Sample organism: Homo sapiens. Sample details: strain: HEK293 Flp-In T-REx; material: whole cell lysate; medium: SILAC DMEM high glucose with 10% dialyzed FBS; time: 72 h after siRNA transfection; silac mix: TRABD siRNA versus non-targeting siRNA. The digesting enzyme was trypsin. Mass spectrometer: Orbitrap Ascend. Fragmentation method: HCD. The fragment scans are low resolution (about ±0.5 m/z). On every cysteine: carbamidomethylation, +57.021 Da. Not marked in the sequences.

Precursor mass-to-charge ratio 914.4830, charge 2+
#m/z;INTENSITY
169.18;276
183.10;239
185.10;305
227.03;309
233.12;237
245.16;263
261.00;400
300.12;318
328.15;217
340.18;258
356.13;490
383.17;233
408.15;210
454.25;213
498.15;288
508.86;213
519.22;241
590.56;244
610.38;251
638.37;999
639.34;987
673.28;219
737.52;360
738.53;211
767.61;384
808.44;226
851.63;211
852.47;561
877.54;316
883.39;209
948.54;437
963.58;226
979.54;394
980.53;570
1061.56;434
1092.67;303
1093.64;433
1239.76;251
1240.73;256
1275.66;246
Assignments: 185.10 y1, 454.25 y5-NH3, 638.37 y13(2+), 767.61 b7, 877.54 y9, 948.54 y10, 1061.56 y11, 1240.73 b12-H2O, 1275.66 y13
Hits:
1) AVPVWDVLASGYVSGAAR(+10.01)	70%